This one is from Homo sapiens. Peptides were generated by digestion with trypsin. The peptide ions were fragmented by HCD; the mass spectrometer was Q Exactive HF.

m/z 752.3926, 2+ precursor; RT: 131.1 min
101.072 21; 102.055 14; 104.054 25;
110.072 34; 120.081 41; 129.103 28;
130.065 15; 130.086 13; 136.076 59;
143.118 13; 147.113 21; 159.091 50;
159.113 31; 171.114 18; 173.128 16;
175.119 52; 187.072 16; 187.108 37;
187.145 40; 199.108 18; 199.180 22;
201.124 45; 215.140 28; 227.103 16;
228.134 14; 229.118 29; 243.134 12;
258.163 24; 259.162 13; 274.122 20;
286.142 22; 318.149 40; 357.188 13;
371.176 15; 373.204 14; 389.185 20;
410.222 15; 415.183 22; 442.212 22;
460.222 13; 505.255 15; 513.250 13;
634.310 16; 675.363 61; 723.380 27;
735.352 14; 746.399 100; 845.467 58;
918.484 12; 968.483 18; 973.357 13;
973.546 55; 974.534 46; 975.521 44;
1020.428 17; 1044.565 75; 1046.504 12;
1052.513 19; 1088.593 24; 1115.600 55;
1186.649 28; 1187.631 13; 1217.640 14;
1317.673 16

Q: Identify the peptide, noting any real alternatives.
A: SVMAAAQVAGLNCLR (0.99)

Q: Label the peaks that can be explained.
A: 101.072: Q immonium | 104.054: M immonium | 159.113: a2 | 175.119: y1 | 187.108: b2 | 228.134: int(VAG) | 274.122: int(MAA) | 318.149: b3 | 371.176: b4-H2O | 373.204: y3-H2O | 389.185: b4 | 442.212: b5-H2O | 460.222: b5 | 505.255: y4 | 513.250: b6-H2O | 675.363: y6 | 746.399: y7 | 845.467: y8 | 1044.565: y10 | 1115.600: y11 | 1186.649: y12 | 1317.673: y13

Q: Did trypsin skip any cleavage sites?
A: Missed sites: 0.

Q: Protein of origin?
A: Heat shock 70 kDa protein 4L (HSPA4L, O95757), residues 155 to 169.

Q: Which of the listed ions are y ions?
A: y1, y4, y6, y7, y8, y10, y11, y12 and y13.